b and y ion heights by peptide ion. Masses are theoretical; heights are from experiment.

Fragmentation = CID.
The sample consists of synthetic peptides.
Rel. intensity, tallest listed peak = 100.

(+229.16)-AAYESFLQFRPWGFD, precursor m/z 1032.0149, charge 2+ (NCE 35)
301.2073 3 b1
372.2444 8 b2
535.3077 10 b3
621.2667 11 y5
664.3503 20 b4
700.3433 3 y11²⁺
721.8851 2 b10²⁺
751.3824 16 b5
764.8646 5 y12²⁺
770.4115 4 b11²⁺
777.3679 6 y6
846.3963 6 y13²⁺
863.4512 16 b12²⁺
881.9149 8 y14²⁺
891.9619 32 b13²⁺
898.4508 51 b6
924.4363 18 y7
965.4961 100 b14²⁺
1011.5349 13 b7
1052.4949 9 y8
1139.5934 13 b8
1165.5789 9 y9
1286.6619 2 b9
1312.6473 6 y10
1399.6793 15 y11
1442.7629 6 b10
1528.7219 5 y12
1691.7853 4 y13
1762.8224 11 y14

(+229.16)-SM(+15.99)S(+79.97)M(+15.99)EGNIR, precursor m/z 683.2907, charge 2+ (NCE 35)
230.1373 7 y4²⁺
288.2030 11 y2
294.6586 1 y5²⁺
317.2022 11 b1
368.1763 1 y6²⁺
402.2459 10 y3
451.6755 4 y7²⁺
459.2674 100 y4
464.2376 15 b2
525.1932 11 y8²⁺
588.3100 43 y5
631.2360 13 b3
735.3454 72 y6
778.2714 5 b4
902.3438 8 y7
907.3140 47 b5
964.3354 7 b6
1049.3792 5 y8
1078.3784 17 b7
1191.4624 22 b8

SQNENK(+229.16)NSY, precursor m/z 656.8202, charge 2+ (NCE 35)
216.0979 19 b2
269.1132 8 y2
330.1408 6 b3
383.1561 18 y3
459.1834 26 b4
465.7458 10 b6²⁺
492.2534 6 y6²⁺
522.7672 53 b7²⁺
549.2749 85 y7²⁺
566.2832 100 b8²⁺
573.2263 10 b5
613.3041 19 y8²⁺
740.4140 23 y4
854.4570 53 y5
930.4843 60 b6
983.4995 24 y6
1044.5271 6 b7
1097.5425 45 y7

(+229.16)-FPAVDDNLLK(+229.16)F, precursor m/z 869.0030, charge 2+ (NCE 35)
377.2386 39 b1
474.2914 2 b2
489.7947 3 y6²⁺
523.3442 13 y2
545.3285 5 b3
632.3610 100 y9²⁺
636.4282 8 y3
644.3969 5 b4
680.8873 5 y10²⁺
749.5123 5 y4
759.4238 18 b5
786.4635 46 b10²⁺
863.5552 4 y5
874.4508 8 b6
978.5822 18 y6
988.4937 3 b7
1093.6091 10 y7
1101.5778 4 b8
1192.6775 5 y8
1214.6619 6 b9
1263.7146 2 y9
1360.7673 49 y10

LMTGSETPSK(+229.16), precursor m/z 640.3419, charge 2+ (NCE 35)
245.1318 2 b2
346.1795 2 b3
376.2757 6 y1
403.2010 1 b4
463.3078 4 y2
467.7558 1 y7²⁺
490.2330 2 b5
518.2796 17 y8²⁺
560.3605 100 y3
619.2756 14 b6
661.4082 31 y4
720.3232 17 b7
790.4508 9 y5
877.4828 5 y6
904.4081 1 b9
934.5043 8 y7
1035.5520 5 y8